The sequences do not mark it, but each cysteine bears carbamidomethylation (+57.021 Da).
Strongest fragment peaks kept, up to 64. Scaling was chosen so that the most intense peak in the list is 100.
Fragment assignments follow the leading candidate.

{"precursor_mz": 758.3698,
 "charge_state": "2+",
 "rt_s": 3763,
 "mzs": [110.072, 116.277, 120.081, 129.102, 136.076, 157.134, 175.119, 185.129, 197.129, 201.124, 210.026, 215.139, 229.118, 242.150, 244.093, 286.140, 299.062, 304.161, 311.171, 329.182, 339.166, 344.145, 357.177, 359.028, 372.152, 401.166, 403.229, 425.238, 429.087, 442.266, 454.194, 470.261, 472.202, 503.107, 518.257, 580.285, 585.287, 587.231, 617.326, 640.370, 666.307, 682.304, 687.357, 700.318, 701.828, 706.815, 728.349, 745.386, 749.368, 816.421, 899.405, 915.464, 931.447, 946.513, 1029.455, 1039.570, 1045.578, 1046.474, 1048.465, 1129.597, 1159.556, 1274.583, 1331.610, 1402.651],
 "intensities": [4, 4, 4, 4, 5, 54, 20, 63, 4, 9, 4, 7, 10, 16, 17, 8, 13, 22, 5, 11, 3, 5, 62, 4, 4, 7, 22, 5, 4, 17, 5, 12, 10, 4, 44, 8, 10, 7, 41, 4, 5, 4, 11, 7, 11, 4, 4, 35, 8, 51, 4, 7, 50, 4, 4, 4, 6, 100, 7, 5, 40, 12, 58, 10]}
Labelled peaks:
m/z 157.134: a2
m/z 175.119: y1
m/z 185.129: b2
m/z 201.124: DL-CO internal
m/z 229.118: DL internal
m/z 242.150: b3
m/z 244.093: AGD internal
m/z 286.140: GDL internal
m/z 304.161: y2
m/z 329.182: a4
m/z 339.166: b4-H2O
m/z 344.145: DLD internal
m/z 357.177: b4
m/z 401.166: GDLD internal
m/z 403.229: y3
m/z 442.266: a5
m/z 470.261: b5
m/z 518.257: y4
m/z 580.285: y10(2+)
m/z 585.287: b6
m/z 617.326: y5
m/z 666.307: y12(2+)
m/z 682.304: b7-H2O
m/z 700.318: b7
m/z 701.828: y13(2+)
m/z 745.386: y6
m/z 749.368: p-H2O(2+)
m/z 816.421: y7
m/z 899.405: b9
m/z 931.447: y8
m/z 1029.455: y9-NH3
m/z 1046.474: y9
m/z 1159.556: y10
m/z 1274.583: y11
m/z 1331.610: y12
m/z 1402.651: y13
Call: LAGDLDDAQVDVER
Posterior probability: 0.99
Theoretical neutral mass: 1514.7213 Da
Precursor mass error: +2.5 ppm
Explained intensity: 85%
Bonds covered: 13 of 13
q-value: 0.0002
Species: Pristionchus pacificus
Order taken from the database: none

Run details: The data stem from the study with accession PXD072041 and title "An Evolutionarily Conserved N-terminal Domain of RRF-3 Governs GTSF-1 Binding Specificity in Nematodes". The study covers Caenorhabditis briggsae and Pristionchus pacificus. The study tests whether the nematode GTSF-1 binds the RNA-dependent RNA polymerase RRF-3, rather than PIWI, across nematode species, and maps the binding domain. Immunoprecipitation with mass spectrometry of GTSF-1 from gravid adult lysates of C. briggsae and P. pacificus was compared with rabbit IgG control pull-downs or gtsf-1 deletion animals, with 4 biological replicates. Digestion enzyme: trypsin. Data were collected with HCD fragmentation on Q Exactive Plus.